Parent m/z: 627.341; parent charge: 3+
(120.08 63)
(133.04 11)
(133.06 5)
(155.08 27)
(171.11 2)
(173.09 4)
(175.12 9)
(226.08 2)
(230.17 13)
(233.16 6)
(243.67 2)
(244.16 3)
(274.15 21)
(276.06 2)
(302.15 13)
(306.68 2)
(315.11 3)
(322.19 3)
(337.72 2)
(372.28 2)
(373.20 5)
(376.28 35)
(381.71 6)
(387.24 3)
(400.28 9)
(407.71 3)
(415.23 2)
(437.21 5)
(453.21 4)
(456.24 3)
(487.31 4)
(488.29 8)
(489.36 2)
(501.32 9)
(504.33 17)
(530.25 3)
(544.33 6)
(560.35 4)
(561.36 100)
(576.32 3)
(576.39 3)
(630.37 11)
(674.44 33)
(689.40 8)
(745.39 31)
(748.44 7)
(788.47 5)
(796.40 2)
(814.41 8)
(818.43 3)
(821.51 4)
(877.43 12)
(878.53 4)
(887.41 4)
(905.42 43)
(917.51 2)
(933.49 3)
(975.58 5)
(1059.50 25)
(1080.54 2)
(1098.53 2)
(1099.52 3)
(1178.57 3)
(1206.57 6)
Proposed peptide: [+229.1629]-GITEDC[+57.0215]PGFLGQK[+229.1629], secure
Monoisotopic mass: 1878.9915 Da
Explained intensity: 79%
Bond coverage: 11 of 12
Termini: one end was not made by the enzyme
Peaks accounted for: 376.28 [y1]; 504.33 [y2]; 561.36 [y3]; 674.44 [y4]; 337.72 [y4²⁺]; 821.51 [y5]; 878.53 [y6]; 975.58 [y7]; 488.29 [y7²⁺]; 400.28 [b2]; 501.32 [b3]; 630.37 [b4]; 745.39 [b5]; 905.42 [b6]; 1059.50 [b8]; 1206.57 [b9]; 487.31 [y2-NH3]; 244.16 [y2-NH3²⁺]; 544.33 [y3-NH3]; 887.41 [b6-H2O]; 372.28 [a2]; 877.43 [a6]; 1178.57 [a9]; 155.08 [int(PG)]; 171.11 [int(LG)]; 276.06 [int(DC[+57.0215])]; 302.15 [int(PGF)]; 315.11 [int(C[+57.0215]PG)]; 415.23 [int(PGFL)]; 120.08 [imm(F)]; 133.04 [imm(C(cam))]; 230.17 [cleaved tag]

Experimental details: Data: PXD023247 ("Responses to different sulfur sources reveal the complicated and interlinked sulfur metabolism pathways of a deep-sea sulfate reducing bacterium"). The sample is from Oceanidesulfovibrio marinus. Proteins were subjected to digestion with trypsin. Fragment spectra were generated by HCD and measured on Q Exactive Plus.